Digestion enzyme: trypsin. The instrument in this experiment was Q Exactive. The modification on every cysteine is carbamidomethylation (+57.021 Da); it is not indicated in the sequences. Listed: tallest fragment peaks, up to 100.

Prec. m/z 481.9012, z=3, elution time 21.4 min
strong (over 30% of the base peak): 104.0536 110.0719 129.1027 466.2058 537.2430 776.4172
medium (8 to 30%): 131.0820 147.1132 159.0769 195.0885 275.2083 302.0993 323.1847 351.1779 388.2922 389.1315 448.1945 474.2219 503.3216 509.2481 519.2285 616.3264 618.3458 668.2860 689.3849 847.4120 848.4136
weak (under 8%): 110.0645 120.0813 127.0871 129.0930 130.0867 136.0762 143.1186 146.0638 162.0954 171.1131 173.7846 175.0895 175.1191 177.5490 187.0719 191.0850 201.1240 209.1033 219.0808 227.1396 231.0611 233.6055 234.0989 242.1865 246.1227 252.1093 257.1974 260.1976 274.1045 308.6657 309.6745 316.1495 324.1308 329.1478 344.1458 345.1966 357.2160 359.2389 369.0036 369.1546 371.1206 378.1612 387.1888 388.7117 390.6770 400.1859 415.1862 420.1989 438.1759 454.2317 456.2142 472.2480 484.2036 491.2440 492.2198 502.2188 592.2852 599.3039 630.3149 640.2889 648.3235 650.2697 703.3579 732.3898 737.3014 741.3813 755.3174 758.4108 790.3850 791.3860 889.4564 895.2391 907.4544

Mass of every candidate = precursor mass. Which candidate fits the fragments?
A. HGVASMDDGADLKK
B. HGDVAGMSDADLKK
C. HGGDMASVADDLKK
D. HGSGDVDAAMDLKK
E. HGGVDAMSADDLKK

Option E: HGGVDAMSADDLKK. For the b and y ions, the match counts are 5 for A, 15 for B, 12 for C, 5 for D and 21 for E.

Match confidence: secure, 99%
Annotated peaks: 104.0536 = imm(M) | 110.0719 = imm(H) | 129.1027 = y1-H2O | 130.0867 = y1-NH3 | 131.0820 = internal SA-CO | 147.1132 = y1 | 159.0769 = internal SA | 187.0719 = internal DA | 191.0850 = internal MS-CO | 195.0885 = b2 | 219.0808 = internal MS | 231.0611 = internal DD | 233.6055 = b5++ | 234.0989 = b3-H2O | 242.1865 = internal LK | 252.1093 = b3 | 257.1974 = y2-H2O | 274.1045 = internal SAD | 275.2083 = y2 | 302.0993 = internal ADD | 309.6745 = y5++ | 323.1847 = a4 | 329.1478 = internal GGVD | 344.1458 = internal DDL | 345.1966 = y6++ | 351.1779 = b4 | 357.2160 = internal DLK | 369.1546 = b8-H2O++ | 378.1612 = b8++ | 388.2922 = y3 | 388.7117 = y7++ | 389.1315 = internal SADD | 415.1862 = internal ADDL | 448.1945 = b5-H2O | 454.2317 = y8++ | 466.2058 = b5 | 503.3216 = y4 | 509.2481 = a6 | 519.2285 = b6-H2O | 537.2430 = b6 | 618.3458 = y5 | 640.2889 = b13-H2O++ | 650.2697 = b7-H2O | 668.2860 = b7 | 689.3849 = y6 | 737.3014 = b8-H2O | 755.3174 = b8 | 758.4108 = y7-H2O | 776.4172 = y7 | 907.4544 = y8
Probable co-eluting peptide: LGSSPCAIR (2+, m/z 480.75): 171.1131 = b2 | 175.1191 = y1 | 359.2389 = y3 | 616.3264 = y5 | 703.3579 = y6 | 790.3850 = y7 | 847.4120 = y8